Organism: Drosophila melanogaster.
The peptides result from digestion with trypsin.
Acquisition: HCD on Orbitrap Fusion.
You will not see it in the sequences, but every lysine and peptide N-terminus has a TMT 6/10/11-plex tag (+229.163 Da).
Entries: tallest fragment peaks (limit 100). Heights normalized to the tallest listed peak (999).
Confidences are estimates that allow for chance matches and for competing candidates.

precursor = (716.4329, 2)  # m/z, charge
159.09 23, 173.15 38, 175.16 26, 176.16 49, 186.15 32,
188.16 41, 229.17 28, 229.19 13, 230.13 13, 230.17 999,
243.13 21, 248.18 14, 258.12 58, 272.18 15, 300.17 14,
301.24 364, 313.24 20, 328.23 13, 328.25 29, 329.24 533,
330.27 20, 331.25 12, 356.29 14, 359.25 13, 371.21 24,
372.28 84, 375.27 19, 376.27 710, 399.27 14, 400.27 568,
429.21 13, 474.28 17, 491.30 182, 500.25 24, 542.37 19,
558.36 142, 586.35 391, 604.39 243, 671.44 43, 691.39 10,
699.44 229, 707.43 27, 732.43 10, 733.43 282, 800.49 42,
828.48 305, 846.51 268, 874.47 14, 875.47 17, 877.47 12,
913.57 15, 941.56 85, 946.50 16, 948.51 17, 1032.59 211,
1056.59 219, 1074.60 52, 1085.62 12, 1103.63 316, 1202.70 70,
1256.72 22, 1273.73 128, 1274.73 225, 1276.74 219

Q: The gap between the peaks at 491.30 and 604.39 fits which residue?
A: The residue mass of leucine or isoleucine (L/I) is 113.08, which matches the gap of 113.09.

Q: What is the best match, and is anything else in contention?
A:
- VAWLELDK: 99%

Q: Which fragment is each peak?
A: y1 (376.27); y2 (491.30); y3 (604.39); y4 (733.43); y5 (846.51); y6 (1032.59); y7 (1103.63); b1 (329.24); b2 (400.27); b3 (586.35); b4 (699.44); b5 (828.48); b6 (941.56); b7 (1056.59); y1-NH3 (359.25); y2-NH3 (474.28); y7-H2O (1085.62); a1 (301.24); a2 (372.28); a3 (558.36); a4 (671.44); a5 (800.49); a6 (913.57); p-H2O++ (707.43); internal-AW-CO (230.13); internal-LE (243.13); internal-AW (258.12); internal-WL-CO (272.18); internal-WL (300.17); internal-AWL (371.21); internal-WLE (429.21); internal-AWLE (500.25); W immonium (159.09); tag ion (230.17)

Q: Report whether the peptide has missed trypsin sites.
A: No.

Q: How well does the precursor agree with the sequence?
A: The m/z calculates to 716.4342, so the error is -1.8 ppm.